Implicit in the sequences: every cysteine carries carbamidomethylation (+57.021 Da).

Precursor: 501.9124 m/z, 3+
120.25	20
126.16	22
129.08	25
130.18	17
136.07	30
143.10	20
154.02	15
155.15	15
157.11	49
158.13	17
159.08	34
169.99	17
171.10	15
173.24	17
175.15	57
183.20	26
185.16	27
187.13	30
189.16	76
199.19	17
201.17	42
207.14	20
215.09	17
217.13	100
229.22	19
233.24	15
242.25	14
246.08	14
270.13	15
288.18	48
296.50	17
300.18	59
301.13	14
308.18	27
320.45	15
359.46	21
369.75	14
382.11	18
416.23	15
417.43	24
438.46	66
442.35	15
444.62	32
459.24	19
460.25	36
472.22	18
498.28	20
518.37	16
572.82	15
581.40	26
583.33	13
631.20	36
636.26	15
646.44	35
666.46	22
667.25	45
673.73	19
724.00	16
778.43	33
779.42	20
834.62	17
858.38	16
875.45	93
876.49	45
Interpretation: SEAIDIPFGDFHR
Probability correct: 99%
Modified residues: none; Chemical formula: C68H98N18O21; Mass error: -0.0 ppm; Backbone bonds with an ion: 7 of 12; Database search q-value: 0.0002; From protein: Diacylglycerol O-acyltransferase (MSMEG_4705, A0R1C8); Location: 259-271; Species: Mycolicibacterium smegmatis
Assigned peaks:
120.25	20 Imm-F
126.16	22 none
129.08	25 none
130.18	17 none
136.07	30 none
143.10	20 none
154.02	15 none
155.15	15 none
157.11	49 y1-H2O
158.13	17 none
159.08	34 none
169.99	17 none
171.10	15 none
173.24	17 none
175.15	57 y1
183.20	26 none
185.16	27 none
187.13	30 none
189.16	76 a2
199.19	17 none
201.17	42 none
207.14	20 none
215.09	17 none
217.13	100 b2
229.22	19 none
233.24	15 none
242.25	14 none
246.08	14 none
270.13	15 b3-H2O
288.18	48 b3
296.50	17 none
300.18	59 none
301.13	14 none
308.18	27 none
320.45	15 none
359.46	21 none
369.75	14 none
382.11	18 none
416.23	15 none
417.43	24 none
438.46	66 y7^2+
442.35	15 none
444.62	32 none
459.24	19 y3
460.25	36 none
472.22	18 none
498.28	20 b5-H2O
518.37	16 none
572.82	15 none
581.40	26 none
583.33	13 none
631.20	36 y5
636.26	15 none
646.44	35 none
666.46	22 none
667.25	45 none
673.73	19 none
724.00	16 none
778.43	33 y6
779.42	20 y6 13C
834.62	17 none
858.38	16 y7-NH3
875.45	93 y7
876.49	45 y7 13C

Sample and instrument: This one is from Mycolicibacterium smegmatis. Recorded for this sample: material: whole cells; medium: Middlebrook 7H9; time: mid-exponential phase (OD600 0.8); genotype: wild type. Enzyme used for proteolysis: trypsin. MS used: Orbitrap Fusion. Fragments were measured at unit resolution, so match them within 0.5 m/z.